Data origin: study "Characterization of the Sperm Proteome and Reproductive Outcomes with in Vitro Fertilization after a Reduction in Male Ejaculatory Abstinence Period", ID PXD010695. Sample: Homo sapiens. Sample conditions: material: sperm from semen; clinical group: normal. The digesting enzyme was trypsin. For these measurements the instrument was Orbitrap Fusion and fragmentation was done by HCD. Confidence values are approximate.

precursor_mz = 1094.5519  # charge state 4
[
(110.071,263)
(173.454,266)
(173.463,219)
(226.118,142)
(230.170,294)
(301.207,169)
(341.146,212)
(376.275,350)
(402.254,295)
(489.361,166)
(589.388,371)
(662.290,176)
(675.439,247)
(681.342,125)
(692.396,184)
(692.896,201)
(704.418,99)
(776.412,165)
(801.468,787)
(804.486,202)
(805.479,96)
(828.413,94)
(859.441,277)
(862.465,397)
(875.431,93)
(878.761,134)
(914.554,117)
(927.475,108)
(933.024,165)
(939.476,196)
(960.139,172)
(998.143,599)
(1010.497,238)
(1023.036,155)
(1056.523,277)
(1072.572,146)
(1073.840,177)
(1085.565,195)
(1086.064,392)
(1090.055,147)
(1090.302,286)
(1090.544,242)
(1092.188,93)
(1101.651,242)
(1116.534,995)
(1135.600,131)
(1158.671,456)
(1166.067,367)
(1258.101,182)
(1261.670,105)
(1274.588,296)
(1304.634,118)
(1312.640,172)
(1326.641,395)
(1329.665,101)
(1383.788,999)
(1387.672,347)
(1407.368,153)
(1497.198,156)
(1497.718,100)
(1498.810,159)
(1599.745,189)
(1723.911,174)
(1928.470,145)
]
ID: (tmt)-ATPYNYPVPVRDDGNMPDVPSHPQDPQGPSLEWLK(tmt) [99%]
Mods: a TMT 6/10/11-plex tag on the N-terminus and a TMT 6/10/11-plex tag on K35 | Mass error: -0.0 ppm | Share of listed intensity explained: 64% | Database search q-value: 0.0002 | From protein: NADH dehydrogenase [ubiquinone] 1 alpha subcomplex subunit 3 (NDUFA3, O95167) | Residues: 48-82 | Order not fixed by the main ion series: P3-N5, P7-V8, P9-D13, G14-M16, P17-D18, P20-S21, P23-Q24, P26-Q27, P29-L31
Fragment ions:
110.071  H immonium
226.118  internal PQ
230.170  intact tag
301.207  b1
341.146  internal PQD
376.275  y1
402.254  b2
489.361  y2
662.290  internal PSHPQD
675.439  y3
692.396  y10²⁺
692.896  y10²⁺ 13C
776.412  b5
804.486  y4
859.441  b13²⁺
862.465  y13²⁺
939.476  b6
998.143  b25³⁺
1010.497  b16²⁺
1023.036  y16²⁺
1072.572  y17²⁺
1090.055  p-H2O⁴⁺
1090.302  p-NH3⁴⁺
1090.544  p-NH3⁴⁺ 13C
1092.188  b28³⁺
1101.651  y7
1116.534  b18²⁺
1135.600  b8
1158.671  y8
1166.067  b19²⁺
1258.101  b21²⁺
1326.641  b22²⁺
1329.665  y22²⁺
1383.788  y10
1498.810  y11
1723.911  y13